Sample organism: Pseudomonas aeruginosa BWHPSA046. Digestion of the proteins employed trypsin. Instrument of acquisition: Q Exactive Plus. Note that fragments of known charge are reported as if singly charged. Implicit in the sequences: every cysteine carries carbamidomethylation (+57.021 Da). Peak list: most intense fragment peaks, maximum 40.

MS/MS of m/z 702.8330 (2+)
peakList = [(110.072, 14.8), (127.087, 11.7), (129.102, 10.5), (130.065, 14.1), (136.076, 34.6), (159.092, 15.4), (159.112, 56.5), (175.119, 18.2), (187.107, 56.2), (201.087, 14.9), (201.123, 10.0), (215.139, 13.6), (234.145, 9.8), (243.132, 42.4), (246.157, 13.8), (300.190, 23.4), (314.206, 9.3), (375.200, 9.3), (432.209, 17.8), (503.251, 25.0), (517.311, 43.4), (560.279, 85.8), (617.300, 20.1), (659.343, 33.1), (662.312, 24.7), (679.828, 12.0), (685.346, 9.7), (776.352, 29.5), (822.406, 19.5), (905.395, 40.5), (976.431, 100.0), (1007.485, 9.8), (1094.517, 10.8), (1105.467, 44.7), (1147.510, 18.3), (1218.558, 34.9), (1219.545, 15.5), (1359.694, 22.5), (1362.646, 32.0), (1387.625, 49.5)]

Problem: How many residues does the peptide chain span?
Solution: 13 residues in total.

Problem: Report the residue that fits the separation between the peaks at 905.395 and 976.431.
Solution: The distance between the peaks is 71.036, which fits the residue mass of alanine (A), 71.037.

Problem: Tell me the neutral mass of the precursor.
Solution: Result 1403.651 Da; calc: (m/z − 1.00728) × 2.

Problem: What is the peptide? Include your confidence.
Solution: SVLEAENSAEREA
Chance of being right: 99%

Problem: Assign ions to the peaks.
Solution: y3 (375.200), y6 (662.312), y7 (776.352), y8 (905.395), y9 (976.431), y10 (1105.467), y11 (1218.558), b2 (187.107), b3 (300.190), y2-H2O (201.087), a2 (159.112), internal LE-CO (215.139), internal LE (243.132)

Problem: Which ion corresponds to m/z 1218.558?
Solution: The peak at m/z 1218.558 belongs to y11, i.e. the last 11 residues (LEAENSAEREA), charge 1+.

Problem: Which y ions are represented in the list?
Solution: y3, y6, y7, y8, y9, y10 and y11.